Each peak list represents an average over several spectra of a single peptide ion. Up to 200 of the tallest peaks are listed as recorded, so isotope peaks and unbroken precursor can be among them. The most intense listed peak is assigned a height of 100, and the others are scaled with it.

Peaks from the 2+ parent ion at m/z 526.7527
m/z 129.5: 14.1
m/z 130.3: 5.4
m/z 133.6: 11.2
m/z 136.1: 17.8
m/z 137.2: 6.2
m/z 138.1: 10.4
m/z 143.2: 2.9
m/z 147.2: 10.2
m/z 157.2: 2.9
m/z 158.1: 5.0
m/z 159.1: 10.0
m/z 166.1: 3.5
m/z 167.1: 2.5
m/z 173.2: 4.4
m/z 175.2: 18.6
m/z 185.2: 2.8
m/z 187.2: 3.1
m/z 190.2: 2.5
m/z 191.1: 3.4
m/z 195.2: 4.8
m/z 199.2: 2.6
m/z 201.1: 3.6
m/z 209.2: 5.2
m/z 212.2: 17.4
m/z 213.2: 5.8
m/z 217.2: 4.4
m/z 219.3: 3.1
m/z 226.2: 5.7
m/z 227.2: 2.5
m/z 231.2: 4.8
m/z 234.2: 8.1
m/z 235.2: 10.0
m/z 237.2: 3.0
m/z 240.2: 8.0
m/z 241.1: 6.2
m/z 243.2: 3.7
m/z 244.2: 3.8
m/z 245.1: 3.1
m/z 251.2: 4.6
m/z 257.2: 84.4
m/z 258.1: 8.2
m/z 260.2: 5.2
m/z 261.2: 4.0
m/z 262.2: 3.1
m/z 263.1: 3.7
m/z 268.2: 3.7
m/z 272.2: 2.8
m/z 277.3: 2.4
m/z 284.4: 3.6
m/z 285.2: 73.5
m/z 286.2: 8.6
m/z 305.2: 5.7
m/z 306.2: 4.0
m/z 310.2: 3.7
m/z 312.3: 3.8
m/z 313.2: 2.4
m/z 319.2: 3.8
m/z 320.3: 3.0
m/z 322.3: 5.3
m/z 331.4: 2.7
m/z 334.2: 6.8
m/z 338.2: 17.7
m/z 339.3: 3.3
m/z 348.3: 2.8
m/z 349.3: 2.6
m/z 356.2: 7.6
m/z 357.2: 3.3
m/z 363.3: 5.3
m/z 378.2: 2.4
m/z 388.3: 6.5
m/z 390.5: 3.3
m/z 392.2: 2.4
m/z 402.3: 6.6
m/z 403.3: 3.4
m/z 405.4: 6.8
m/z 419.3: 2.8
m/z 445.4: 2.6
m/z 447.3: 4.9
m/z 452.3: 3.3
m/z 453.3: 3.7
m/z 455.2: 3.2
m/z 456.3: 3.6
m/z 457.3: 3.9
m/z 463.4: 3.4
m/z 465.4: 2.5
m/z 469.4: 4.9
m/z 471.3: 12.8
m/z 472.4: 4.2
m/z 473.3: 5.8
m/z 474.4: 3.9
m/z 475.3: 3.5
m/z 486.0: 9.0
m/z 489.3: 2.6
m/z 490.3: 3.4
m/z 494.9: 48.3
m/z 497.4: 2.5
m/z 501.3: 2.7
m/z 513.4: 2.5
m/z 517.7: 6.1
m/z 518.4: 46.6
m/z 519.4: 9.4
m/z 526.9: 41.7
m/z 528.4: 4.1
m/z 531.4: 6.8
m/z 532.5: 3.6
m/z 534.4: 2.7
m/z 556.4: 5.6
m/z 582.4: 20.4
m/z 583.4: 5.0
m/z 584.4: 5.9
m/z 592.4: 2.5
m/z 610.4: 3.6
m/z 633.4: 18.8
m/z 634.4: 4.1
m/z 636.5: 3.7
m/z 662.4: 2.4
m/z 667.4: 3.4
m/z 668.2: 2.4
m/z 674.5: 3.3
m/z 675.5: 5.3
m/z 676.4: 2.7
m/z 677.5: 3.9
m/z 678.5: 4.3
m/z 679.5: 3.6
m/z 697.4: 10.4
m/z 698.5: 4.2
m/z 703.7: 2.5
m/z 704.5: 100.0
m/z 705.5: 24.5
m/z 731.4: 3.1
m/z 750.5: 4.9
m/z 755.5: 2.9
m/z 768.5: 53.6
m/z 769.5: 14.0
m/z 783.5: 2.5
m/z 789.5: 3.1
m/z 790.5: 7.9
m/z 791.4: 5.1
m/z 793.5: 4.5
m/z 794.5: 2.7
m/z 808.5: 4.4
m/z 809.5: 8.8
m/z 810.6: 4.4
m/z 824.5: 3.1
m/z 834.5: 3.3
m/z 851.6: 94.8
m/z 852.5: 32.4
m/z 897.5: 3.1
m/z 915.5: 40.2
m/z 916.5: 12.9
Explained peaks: 175.2 -> y1+, 322.3 -> y2+, 469.4 -> y3+, 582.4 -> y4+, 697.4 -> y5+, 768.5 -> y6+, 915.5 -> y7+, 285.2 -> b2+, 356.2 -> b3+, 471.3 -> b4+, 584.4 -> b5+, 731.4 -> b6+, 750.5 -> y6-H2O+, 897.5 -> y7-H2O+, 338.2 -> b3-H2O+, 453.3 -> b4-H2O+, 257.2 -> a2+, 472.4 -> b4+ iso1, 583.4 -> y4+ iso1, 698.5 -> y5+ iso1, 769.5 -> y6+ iso1, 916.5 -> y7+ iso1
Possible peptides:
* HFADIM[Oxidation]FR (very strong)
Modified residues: oxidation on M6 | Calculated monoisotopic mass: 1051.4909 Da | Backbone bonds with an ion: 7 of 7

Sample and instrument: The sample was taken from Zea mays. Fragmentation | HCD. Fragments were measured at unit resolution, so match them within 0.5 m/z.